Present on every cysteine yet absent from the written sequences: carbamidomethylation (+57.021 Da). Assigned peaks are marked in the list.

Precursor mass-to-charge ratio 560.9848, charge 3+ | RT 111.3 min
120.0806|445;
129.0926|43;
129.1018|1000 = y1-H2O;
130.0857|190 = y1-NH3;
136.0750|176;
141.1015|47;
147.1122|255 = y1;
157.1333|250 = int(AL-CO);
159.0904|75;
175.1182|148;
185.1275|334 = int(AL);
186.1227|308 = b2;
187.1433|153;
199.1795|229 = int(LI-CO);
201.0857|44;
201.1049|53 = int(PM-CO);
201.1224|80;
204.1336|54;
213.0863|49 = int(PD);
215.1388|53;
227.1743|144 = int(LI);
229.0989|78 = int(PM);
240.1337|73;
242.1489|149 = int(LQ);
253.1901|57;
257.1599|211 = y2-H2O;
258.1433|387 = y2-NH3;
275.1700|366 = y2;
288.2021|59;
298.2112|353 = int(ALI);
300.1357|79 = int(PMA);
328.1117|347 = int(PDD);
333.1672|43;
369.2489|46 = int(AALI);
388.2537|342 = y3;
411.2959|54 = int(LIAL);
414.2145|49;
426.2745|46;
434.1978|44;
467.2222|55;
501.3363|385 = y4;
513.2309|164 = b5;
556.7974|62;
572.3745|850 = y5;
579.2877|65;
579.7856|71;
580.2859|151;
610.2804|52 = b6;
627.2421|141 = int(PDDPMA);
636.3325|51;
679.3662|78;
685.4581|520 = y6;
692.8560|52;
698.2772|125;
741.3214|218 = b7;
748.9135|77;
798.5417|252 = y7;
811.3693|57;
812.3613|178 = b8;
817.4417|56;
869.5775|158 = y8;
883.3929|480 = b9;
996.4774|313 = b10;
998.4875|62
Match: GKPDDPMAALIALLQK 99%
Theoretical neutral mass: 1679.9280 Da
Error: +2.7 ppm
Share of listed intensity explained: 77%
Cleavages seen: 12 of 15
Species: Phaeocystis antarctica
Precursor neutral mass: 1679.933 Da

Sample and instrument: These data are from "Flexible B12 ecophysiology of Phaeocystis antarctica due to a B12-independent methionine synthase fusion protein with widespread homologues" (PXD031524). The sample analysed here came from Phaeocystis antarctica. Tryptic digests of culture proteins; trap and C18 reverse-phase nano-LC (140 min gradient) on a Q Exactive Orbitrap, data-dependent top-10 MS2, label-free. Digestion was done with trypsin. Which instrument? Q Exactive.